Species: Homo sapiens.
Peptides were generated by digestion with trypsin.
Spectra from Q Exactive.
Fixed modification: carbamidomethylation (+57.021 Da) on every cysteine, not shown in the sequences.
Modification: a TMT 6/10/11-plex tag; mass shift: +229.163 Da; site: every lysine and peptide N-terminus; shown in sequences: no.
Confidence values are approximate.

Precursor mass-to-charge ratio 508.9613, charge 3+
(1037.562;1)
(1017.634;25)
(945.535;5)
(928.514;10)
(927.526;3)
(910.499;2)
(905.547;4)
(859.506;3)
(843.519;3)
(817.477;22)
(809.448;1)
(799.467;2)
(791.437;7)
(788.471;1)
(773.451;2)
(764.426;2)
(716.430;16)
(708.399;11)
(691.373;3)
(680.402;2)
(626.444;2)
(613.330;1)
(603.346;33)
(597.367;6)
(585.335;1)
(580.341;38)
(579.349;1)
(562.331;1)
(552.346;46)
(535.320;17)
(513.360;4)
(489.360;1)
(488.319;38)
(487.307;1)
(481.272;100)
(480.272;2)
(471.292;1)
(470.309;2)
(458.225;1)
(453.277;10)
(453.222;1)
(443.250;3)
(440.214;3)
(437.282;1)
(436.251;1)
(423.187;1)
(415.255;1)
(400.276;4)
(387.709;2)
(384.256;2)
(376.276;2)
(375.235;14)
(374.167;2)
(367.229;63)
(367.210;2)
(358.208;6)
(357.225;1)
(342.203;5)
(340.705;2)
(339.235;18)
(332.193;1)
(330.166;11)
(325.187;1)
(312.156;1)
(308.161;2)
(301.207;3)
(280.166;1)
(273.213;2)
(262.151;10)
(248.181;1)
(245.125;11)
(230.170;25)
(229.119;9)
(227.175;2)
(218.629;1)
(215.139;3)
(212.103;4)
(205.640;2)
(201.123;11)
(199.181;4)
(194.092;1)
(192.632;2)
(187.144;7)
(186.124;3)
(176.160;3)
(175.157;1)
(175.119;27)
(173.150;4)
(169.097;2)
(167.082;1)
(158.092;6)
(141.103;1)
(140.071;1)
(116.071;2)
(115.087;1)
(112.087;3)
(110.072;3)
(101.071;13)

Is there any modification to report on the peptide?
No reportable modification.

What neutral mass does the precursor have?
The expression (m/z − 1.00728) × 3 evaluates to 1523.862 Da.

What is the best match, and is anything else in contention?
HNVQTLDIISR [99%]

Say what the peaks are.
101.071: immonium Q, 110.072: immonium H, 112.087: immonium R-NH3, 158.092: y1-NH3, 175.119: y1, 187.144: internal TL-CO, 199.181: internal II-CO, 201.123: internal IS, 215.139: internal TL, 227.175: internal II, 229.119: internal LD, 230.170: intact tag, 245.125: y2-NH3, 262.151: y2, 312.156: internal TLD-H2O, 330.166: internal TLD, 339.235: a1, 342.203: internal LDI, 357.225: y3-H2O, 358.208: y3-NH3, 367.229: b1, 375.235: y3, 443.250: internal TLDI, 453.277: a2, 458.225: internal QTLD, 470.309: y4-H2O, 471.292: y4-NH3, 481.272: b2, 488.319: y4, 552.346: a3, 562.331: b3-H2O, 580.341: b3, 585.335: y5-H2O, 603.346: y5, 680.402: a4, 691.373: b4-NH3, 708.399: b4, 716.430: y6, 791.437: b5-H2O, 799.467: y7-H2O, 809.448: b5, 817.477: y7, 927.526: y8-H2O, 928.514: y8-NH3, 945.535: y8, 1037.562: b7

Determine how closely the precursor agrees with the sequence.
The calculated m/z comes out at 508.9614, for an error of -0.1 ppm.

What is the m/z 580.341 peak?
m/z 580.341: b3, the first 3 residues (HNV), charge 1+.